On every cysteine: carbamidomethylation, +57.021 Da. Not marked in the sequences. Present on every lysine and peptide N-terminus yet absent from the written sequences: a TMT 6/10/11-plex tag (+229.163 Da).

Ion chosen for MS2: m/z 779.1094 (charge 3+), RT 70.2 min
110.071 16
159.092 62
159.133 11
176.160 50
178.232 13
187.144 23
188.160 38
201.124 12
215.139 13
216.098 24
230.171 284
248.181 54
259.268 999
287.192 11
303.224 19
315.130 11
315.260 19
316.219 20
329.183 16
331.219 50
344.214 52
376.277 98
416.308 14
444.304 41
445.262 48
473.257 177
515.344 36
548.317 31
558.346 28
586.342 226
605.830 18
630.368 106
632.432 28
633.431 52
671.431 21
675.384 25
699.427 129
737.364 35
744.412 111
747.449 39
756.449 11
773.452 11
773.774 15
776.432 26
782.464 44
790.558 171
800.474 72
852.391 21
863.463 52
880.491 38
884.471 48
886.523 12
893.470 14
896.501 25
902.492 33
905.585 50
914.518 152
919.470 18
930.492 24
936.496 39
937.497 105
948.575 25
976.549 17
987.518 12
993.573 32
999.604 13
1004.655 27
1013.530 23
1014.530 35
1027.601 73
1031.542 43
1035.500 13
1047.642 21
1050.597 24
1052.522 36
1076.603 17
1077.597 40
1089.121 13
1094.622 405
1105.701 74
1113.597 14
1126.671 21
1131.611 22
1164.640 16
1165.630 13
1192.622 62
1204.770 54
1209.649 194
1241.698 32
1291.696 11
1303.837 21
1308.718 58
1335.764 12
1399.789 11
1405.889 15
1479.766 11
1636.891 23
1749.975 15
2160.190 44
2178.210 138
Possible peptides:
  NELITNLVN[Deamidated]TLSTCRK (0.99)
Modified residues: deamidation on N9
Molecular formula: C94[13C]8H177N25[15N]2O32S
Cleavages seen: 12 of 15
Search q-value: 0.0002
From protein: Catalase X (katX, P94377)
Location: 473-488
Taxon: Bacillus subtilis
Measured neutral mass: 2334.306 Da
Stretches of unproven order: S12-R15
Interpreted peaks:
  376.277 y1 +K
  880.491 y5
  993.573 y6 +L
  1094.622 y7 +T
  1209.649 y8 +N[Deamidated]
  1308.718 y9 +V
  1636.891 y12 +TNL
  1749.975 y13 +I
  344.214 b1 +N
  473.257 b2 +E
  586.342 b3 +L
  699.427 b4 +I
  800.474 b5 +T
  914.518 b6 +N
  1027.601 b7 +L
  1126.671 b8 +V
  1241.698 b9 +N[Deamidated]
  675.384 y3-NH3
  776.432 y4-NH3
  863.463 y5-NH3
  976.549 y6-NH3
  1076.603 y7-H2O
  1077.597 y7-NH3
  1192.622 y8-NH3
  1291.696 y9-NH3
  782.464 b5-H2O
  896.501 b6-H2O
  316.219 a1
  445.262 a2
  558.346 a3
  671.431 a4
  886.523 a6
  999.604 a7
  329.183 int. ITN
  230.171 whole tag

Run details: The sample under study is from Bacillus subtilis PY79. Recorded for this sample: strain: PY79; material: mature spores; extract: high pH reversed-phase peptide fraction; fraction: 6. enzyme=trypsin. Run on Orbitrap Fusion.